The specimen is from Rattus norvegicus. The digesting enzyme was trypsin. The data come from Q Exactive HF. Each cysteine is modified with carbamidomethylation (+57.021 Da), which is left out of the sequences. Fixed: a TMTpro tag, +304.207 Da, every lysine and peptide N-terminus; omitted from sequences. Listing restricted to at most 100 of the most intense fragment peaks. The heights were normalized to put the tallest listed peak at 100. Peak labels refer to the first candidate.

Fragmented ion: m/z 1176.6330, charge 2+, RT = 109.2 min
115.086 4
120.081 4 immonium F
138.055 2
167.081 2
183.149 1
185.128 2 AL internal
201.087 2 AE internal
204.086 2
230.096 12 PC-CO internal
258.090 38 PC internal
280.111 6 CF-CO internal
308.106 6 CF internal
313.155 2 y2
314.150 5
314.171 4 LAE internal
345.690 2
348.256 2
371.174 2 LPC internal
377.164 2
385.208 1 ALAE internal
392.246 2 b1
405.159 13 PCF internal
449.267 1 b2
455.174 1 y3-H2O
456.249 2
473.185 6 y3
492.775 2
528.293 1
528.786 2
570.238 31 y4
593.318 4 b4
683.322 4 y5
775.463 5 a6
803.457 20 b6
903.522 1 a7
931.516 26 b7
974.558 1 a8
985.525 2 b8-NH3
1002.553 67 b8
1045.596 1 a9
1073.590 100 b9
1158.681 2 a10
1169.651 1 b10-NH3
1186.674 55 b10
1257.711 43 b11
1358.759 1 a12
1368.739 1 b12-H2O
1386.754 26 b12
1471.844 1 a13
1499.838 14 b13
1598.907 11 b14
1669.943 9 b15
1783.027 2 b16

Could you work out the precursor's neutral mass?
Taking the proton mass 1.00728 off the m/z and then multiplying by 2 gives 2351.251 Da.

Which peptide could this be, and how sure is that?
1. SGSGPIQAALAELVALPCFF: very strong, 99%

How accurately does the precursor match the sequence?
The expected m/z is 1176.6333, making the error -0.2 ppm.

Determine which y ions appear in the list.
y2, y3, y4 and y5.

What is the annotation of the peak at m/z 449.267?
At m/z 449.267: b2, corresponding to the first 2 residues (SG), charge 1+.

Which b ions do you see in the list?
b1, b2, b4, b6, b7, b8, b9, b10, b11, b12, b13, b14, b15 and b16.